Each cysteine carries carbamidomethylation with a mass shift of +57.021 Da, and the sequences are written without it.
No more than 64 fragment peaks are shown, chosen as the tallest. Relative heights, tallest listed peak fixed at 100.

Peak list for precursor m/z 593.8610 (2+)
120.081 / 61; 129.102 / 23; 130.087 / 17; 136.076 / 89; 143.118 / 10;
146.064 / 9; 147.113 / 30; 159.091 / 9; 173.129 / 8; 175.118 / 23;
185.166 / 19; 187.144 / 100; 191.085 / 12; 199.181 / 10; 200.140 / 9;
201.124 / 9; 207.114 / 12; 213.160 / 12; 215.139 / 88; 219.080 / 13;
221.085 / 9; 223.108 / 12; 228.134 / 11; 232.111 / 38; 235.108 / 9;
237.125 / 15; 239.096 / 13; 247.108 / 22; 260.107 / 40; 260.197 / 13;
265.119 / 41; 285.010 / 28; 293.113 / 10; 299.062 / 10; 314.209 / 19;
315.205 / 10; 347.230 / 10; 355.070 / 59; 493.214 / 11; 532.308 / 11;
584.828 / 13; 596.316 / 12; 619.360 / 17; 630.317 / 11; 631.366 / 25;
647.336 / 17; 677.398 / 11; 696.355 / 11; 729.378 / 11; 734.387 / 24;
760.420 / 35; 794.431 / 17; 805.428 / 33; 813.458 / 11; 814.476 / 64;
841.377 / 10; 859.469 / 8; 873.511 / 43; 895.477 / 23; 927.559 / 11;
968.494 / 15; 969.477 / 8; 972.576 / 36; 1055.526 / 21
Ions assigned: 129.10 [y_1-H2O], 130.09 [y_1-NH3], 147.11 [y_1], 187.14 [a_2], 215.14 [b_2], 260.20 [y_2], 314.21 [b_3], 347.23 [y_3], 532.31 [y_5], 630.32 [y_6-NH3], 647.34 [y_6], 760.42 [y_7], 873.51 [y_8], 972.58 [y_9]
Sequence: TLVLLDNASIK - very high, 99%
PTMs: none
Molecular formula: C53H95N13O17
Calculated mass: 1185.6969 Da
Bonds covered: 8 of 10
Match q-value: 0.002
Stretches of unproven order: T1-L2, N7-A8

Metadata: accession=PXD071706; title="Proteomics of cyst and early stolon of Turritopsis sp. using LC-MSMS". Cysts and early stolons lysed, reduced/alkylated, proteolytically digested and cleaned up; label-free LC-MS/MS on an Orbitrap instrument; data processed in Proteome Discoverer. Conditions of this sample: organism: Turritopsis sp; material: cyst; treatment: mechanical injury. The proteins were cleaved with trypsin. Note that the data were acquired on LTQ Orbitrap with HCD fragmentation.